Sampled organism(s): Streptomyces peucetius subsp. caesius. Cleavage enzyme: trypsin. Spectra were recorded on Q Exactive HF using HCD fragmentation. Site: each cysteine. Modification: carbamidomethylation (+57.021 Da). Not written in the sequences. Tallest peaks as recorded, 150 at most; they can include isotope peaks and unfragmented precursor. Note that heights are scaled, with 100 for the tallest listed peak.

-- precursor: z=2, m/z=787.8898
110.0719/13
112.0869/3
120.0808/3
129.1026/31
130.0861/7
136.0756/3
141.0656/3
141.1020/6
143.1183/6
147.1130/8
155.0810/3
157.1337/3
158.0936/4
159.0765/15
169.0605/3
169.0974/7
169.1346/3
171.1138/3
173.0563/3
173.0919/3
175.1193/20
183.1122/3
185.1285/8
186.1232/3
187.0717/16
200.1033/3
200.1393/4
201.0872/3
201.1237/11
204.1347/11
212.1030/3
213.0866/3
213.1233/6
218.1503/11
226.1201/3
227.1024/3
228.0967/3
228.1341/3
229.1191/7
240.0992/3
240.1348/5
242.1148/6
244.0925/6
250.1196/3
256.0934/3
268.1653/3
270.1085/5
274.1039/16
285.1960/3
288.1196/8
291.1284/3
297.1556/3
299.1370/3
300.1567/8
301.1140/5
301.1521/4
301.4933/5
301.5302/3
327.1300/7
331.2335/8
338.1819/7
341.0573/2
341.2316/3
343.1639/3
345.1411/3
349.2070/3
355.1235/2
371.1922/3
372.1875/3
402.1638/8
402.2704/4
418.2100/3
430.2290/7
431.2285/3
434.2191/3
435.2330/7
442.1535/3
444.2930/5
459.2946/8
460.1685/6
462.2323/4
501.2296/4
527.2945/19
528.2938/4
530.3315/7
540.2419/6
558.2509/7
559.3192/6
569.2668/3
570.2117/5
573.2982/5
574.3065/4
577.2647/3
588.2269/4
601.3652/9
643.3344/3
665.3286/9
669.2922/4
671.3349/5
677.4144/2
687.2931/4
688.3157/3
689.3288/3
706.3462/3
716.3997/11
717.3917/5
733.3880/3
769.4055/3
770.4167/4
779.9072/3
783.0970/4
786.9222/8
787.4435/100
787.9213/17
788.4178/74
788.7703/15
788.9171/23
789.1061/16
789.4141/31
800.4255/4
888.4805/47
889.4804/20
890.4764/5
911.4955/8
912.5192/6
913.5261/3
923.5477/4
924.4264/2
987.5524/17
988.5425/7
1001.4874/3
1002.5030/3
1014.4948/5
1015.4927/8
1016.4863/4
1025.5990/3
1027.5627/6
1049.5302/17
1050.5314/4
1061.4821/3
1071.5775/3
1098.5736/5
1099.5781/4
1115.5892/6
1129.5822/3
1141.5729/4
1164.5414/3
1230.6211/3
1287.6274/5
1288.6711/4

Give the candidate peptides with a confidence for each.
DATGDQVTADAAGAIAK - 99%

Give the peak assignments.
888.4805 = y10, 129.1026 = y1-H2O, 889.4804 = y10 13C, 987.5524 = y11, 274.1039 = TGD internal, 187.0717 = b2, 159.0765 = a2, 716.3997 = y8, 201.1237 = y2-NH3, 218.1503 = y2, 601.3652 = y7, 331.2335 = y3, 288.1196 = b3, 147.1130 = y1, 459.2946 = y5, 402.1638 = TGDQ internal, 130.0861 = y1-NH3, 327.1300 = b4-H2O, 530.3315 = y6, 460.1685 = b5, 890.4764 = y10 13C2, 1098.5736 = y12-NH3, 301.1140 = GDQ internal, 270.1085 = b3-H2O, 570.2117 = b6-H2O, 687.2931 = b7, 669.2922 = b7-H2O, 588.2269 = b6, 200.1393 = y2-H2O, 1099.5781 = y12-NH3 13C, 402.2704 = y4, 770.4167 = y9-NH3, 1230.6211 = y13, 345.1411 = b4, 256.0934 = TGD-H2O internal, 200.1033 = AAG internal, 169.0605 = b2-H2O, 343.1639 = DQV internal, 442.1535 = b5-H2O

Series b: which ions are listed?
b2, b3, b4, b5, b6 and b7.